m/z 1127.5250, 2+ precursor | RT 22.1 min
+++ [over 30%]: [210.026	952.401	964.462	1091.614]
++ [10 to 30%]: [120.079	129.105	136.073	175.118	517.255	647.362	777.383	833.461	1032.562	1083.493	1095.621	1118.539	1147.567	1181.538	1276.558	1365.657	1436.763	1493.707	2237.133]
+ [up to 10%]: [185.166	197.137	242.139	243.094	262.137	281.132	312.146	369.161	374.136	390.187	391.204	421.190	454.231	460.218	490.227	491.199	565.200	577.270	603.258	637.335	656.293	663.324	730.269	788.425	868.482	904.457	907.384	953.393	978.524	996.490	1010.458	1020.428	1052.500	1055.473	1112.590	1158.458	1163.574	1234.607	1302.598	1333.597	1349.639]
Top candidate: GSVTAGNSSQMSDGAASVLLMDR
Confidence: 0.90
Modifications: none
Chemical formula: C89H152N28O36S2
Calculated monoisotopic mass: 2253.0365 Da
Share of listed intensity explained: 18%
Bond coverage: 9 of 22
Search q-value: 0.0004
Neutral mass: 2253.035 Da
Annotated peaks: y1 at 175.118, y3 at 421.190, y5 at 647.362, b8-H2O at 656.293, y7 at 833.461, b11 at 1020.428, y10 at 1032.562, precursor-H2O^2 at 1118.539, y11 at 1147.567, y12 at 1234.607, y13 at 1365.657, y14 at 1493.707

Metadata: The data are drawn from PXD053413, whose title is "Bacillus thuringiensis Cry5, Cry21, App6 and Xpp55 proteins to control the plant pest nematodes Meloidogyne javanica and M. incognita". The sample derives from Bacillus thuringiensis. The study tested the toxicity of Bacillus thuringiensis crystal proteins (Cry5, Cry21, App6, Xpp55) against the root-knot nematodes Meloidogyne javanica and M. incognita, in vitro and in planta with wild Bt strains. A single proteomic run was acquired, probably to identify the crystal proteins of a Bt strain. Protein cleavage by trypsin. What were the spectra measured on? TripleTOF 6600.